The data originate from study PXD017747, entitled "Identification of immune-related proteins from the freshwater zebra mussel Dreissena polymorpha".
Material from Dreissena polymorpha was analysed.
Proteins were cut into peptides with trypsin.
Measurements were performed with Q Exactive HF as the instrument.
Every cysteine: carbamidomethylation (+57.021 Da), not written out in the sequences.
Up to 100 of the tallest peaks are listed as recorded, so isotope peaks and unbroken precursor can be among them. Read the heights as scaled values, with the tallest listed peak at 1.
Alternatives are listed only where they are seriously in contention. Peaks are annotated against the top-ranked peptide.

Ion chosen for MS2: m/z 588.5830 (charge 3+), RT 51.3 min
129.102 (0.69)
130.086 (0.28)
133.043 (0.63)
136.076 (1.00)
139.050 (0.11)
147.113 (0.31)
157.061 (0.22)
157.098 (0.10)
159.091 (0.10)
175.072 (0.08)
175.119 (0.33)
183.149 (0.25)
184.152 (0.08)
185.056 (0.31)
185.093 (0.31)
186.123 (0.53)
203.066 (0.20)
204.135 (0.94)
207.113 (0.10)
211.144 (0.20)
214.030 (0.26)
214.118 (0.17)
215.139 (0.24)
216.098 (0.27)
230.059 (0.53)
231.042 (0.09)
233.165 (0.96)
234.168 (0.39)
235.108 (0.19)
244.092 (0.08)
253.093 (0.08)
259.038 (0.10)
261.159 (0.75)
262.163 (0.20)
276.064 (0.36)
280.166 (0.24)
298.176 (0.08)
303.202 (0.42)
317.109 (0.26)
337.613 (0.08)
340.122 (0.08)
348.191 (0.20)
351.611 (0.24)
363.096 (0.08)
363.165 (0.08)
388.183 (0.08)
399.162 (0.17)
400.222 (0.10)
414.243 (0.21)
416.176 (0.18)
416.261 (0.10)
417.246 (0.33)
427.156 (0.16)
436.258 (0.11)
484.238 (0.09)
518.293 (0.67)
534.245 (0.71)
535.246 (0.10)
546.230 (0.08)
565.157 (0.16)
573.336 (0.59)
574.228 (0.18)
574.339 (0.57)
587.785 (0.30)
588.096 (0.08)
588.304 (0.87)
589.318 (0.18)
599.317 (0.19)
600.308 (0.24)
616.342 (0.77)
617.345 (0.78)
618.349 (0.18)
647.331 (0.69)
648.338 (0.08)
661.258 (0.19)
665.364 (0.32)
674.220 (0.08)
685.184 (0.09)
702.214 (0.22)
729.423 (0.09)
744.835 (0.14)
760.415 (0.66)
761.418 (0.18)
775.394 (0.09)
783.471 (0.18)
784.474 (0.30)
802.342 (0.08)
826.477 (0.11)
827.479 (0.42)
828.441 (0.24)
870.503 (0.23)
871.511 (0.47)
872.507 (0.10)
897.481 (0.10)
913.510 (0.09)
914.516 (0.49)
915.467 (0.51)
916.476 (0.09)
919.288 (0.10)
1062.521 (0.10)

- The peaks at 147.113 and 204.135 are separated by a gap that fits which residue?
  The match is glycine (G): gap 57.022, residue mass 57.021.

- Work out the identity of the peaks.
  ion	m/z
y1 +K	147.113
y2 +G	204.135
y3 +V	303.202
y4 +N	417.246
y5 +T	518.293
y6 +F	665.364
y13^2	744.835
y14^2 +D	802.342
b2 +CD	276.064
b3 +S	363.096
y1-H2O	129.102
y1-NH3	130.086
y2-H2O	186.123
y4-NH3	400.222
a1	133.043
int(FTN)	363.165
Imm-Y	136.076

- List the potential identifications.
  #1 CDSPNNYTM(+15.99)FTNVGK	firm, 99%